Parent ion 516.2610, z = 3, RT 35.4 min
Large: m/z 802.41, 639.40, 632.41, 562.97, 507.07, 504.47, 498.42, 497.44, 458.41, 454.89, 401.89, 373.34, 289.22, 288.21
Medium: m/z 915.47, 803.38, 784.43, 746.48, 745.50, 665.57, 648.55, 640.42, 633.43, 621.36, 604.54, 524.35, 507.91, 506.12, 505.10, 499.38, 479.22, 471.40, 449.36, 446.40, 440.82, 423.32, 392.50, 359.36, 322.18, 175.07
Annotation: 322.18 [y2 +FR], 423.32 [y3 +T], 524.35 [y4 +T], 639.40 [y5 +D], 802.41 [y6 +M(diox)], 401.89 [y6^2], 915.47 [y7 +L], 458.41 [y7^2], 648.55 [y11^2], 632.41 [b6], 745.50 [b7 +L], 373.34 [b7^2], 454.89 [b8^2 +M(diox)], 562.97 [b10^2 +DT], 621.36 [y5-H2O], 784.43 [y6-H2O], 449.36 [y7-H2O^2], 604.54 [b11-H2O^2], 175.07 [y1 or b3^2], 633.43 [b6 isotope], 640.42 [y5 isotope], 746.48 [b7 isotope], 803.38 [y6 isotope]
Matches:
* NHPGLLLM(diox)DTTFR 90%
Chemical formula: C67H107N19O21S; Calculated monoisotopic mass: 1545.7610 Da; Mass error: +0.1 ppm; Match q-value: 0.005; Species: Homo sapiens; Order not shown by the fragments: N1-H2, P3-L6, F12-R13

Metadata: Sampled organism(s): Homo sapiens. Recorded for this sample: strain: HEK293T; material: cells; treatment: bait: MALAT1-targeting guide RNA; method: CARPID proximity labelling, LC-MS/MS. The digesting enzyme was trypsin. MS2 resolution: low (0.5 m/z tolerance).